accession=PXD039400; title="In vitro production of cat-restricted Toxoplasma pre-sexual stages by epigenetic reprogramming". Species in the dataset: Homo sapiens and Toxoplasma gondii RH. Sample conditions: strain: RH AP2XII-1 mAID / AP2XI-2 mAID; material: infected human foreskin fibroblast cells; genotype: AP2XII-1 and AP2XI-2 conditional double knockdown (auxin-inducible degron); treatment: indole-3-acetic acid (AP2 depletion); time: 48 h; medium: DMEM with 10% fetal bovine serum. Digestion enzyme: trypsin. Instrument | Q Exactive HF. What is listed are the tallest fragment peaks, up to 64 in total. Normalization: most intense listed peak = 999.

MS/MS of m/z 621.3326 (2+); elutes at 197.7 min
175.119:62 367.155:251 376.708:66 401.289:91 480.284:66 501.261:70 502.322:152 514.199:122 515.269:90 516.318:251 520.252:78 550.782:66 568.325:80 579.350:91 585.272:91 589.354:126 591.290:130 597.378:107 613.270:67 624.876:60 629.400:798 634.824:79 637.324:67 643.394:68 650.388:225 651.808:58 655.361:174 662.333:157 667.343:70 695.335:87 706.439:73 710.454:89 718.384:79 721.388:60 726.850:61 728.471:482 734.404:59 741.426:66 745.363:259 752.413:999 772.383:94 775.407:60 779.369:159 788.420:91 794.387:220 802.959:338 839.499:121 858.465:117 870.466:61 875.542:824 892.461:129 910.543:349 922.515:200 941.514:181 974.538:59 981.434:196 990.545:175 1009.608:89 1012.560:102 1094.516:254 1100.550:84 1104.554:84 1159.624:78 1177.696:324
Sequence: SC[+47.9847]KFVLDLLR (confidence 85%); else other (confidence 15%)
Monoisotopic mass: 1240.6486 Da
Mass error: +1.7 ppm
Explained intensity: 29%
Protein: 60S ribosomal protein L17, putative (BN1205_105210, B9Q363)
Position in protein: 93-102
Residues the ladder does not order: S1-C2
Assigned peaks:
- 175.119: y1
- 401.289: y3
- 502.322: y8++
- 514.199: b4
- 516.318: y4
- 585.272: a5
- 613.270: b5
- 629.400: y5
- 710.454: y6-H2O
- 728.471: y6
- 875.542: y7